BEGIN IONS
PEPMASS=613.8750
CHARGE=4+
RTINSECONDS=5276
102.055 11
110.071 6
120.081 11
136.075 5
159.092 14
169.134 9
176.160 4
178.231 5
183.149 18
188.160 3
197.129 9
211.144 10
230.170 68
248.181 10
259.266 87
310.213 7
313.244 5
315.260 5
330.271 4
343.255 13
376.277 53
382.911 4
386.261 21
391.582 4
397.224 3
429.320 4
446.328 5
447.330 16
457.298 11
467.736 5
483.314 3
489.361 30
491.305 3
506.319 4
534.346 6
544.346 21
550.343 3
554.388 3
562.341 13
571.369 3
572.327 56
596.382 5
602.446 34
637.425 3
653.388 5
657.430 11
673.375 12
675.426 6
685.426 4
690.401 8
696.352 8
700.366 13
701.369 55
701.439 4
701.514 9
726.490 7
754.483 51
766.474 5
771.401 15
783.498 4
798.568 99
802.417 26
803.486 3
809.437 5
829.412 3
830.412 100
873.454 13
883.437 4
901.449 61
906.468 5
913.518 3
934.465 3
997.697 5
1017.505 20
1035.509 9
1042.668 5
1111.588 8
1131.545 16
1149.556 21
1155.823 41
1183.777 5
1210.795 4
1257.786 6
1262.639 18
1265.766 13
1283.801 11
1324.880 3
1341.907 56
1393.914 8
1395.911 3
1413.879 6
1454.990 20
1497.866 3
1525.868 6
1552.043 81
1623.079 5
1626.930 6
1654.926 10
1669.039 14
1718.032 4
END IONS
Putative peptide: [TMT6plex]-INDEEAPLWK[TMT6plex]PVLIK[TMT6plex] (prob. 0.99)
Formula: C107[13C]12H193N22[15N]3O29
Calculated mass: 2451.4710 Da
Matched intensity: 67%
Protein's organism: Bacillus subtilis
Measured neutral mass: 2451.471 Da
Stretches of unproven order: none
Interpreted peaks: 102.055 -> imm E; 159.092 -> imm W; 169.134 -> internal-PV-CO; 183.149 -> internal-PL-CO; 197.129 -> internal-PV; 211.144 -> internal-PL; 230.170 -> intact tag; 310.213 -> internal-PVL; 315.260 -> a1; 343.255 -> b1; 376.277 -> y1; 397.224 -> internal-PLW; 457.298 -> b2; 489.361 -> y2; 544.346 -> internal-WK[TMT6plex]; 554.388 -> internal-K[TMT6plex]PV; 572.327 -> b3; 602.446 -> y3; 657.430 -> internal-LWK[TMT6plex]; 673.375 -> a4; 701.369 -> b4; 701.514 -> y4; 754.483 -> internal-PLWK[TMT6plex]; 798.568 -> y5; 802.417 -> a5; 830.412 -> b5; 873.454 -> a6; 883.437 -> b6-H2O; 901.449 -> b6; 1111.588 -> b8; 1155.823 -> y6; 1324.880 -> y7-NH3; 1341.907 -> y7; 1454.990 -> y8; 1552.043 -> y9; 1623.079 -> y10; 1626.930 -> a10; 1654.926 -> b10

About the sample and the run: Species sampled: Bacillus subtilis PY79. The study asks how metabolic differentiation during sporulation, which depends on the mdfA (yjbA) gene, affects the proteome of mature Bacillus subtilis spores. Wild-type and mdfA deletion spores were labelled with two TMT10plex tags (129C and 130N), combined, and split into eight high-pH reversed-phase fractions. Recorded for this sample: strain: PY79; material: mature spores; extract: high pH reversed-phase peptide fraction; fraction: 6. The digesting enzyme was trypsin. The measurements were made on Orbitrap Fusion.